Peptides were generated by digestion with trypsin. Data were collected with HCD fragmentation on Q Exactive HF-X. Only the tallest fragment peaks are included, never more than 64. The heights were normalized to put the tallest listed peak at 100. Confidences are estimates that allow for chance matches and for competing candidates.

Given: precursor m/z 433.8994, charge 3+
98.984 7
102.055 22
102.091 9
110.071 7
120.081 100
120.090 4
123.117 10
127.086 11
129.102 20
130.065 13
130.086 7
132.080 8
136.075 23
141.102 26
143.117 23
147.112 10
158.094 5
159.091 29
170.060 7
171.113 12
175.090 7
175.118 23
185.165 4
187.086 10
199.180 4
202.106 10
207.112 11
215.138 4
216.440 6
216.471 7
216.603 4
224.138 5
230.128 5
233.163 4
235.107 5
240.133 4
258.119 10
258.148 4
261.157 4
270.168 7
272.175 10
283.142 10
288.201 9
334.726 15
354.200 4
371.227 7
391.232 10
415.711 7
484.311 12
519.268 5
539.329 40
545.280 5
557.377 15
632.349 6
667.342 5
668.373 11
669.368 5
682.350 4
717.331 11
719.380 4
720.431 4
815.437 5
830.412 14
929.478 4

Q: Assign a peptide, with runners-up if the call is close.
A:
1) IWAVLGDHFNK (confidence 95%)

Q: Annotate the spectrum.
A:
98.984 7 none
102.055 22 none
102.091 9 none
110.071 7 Imm-H
120.081 100 Imm-F
120.090 4 none
123.117 10 none
127.086 11 none
129.102 20 y1-H2O
130.065 13 none
130.086 7 y1-NH3
132.080 8 none
136.075 23 none
141.102 26 none
143.117 23 none
147.112 10 y1
158.094 5 none
159.091 29 Imm-W
170.060 7 none
171.113 12 none
175.090 7 none
175.118 23 none
185.165 4 none
187.086 10 none
199.180 4 none
202.106 10 none
207.112 11 none
215.138 4 none
216.440 6 none
216.471 7 none
216.603 4 none
224.138 5 none
230.128 5 none
233.163 4 none
235.107 5 none
240.133 4 none
258.119 10 none
258.148 4 none
261.157 4 y2
270.168 7 none
272.175 10 a2
283.142 10 none
288.201 9 none
334.726 15 none
354.200 4 none
371.227 7 none
391.232 10 none
415.711 7 y7++
484.311 12 none
519.268 5 none
539.329 40 none
545.280 5 y4
557.377 15 none
632.349 6 none
667.342 5 none
668.373 11 none
669.368 5 none
682.350 4 none
717.331 11 y6
719.380 4 none
720.431 4 none
815.437 5 none
830.412 14 y7
929.478 4 y8

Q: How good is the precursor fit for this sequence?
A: m/z (calc) = 433.8997; error = -0.6 ppm.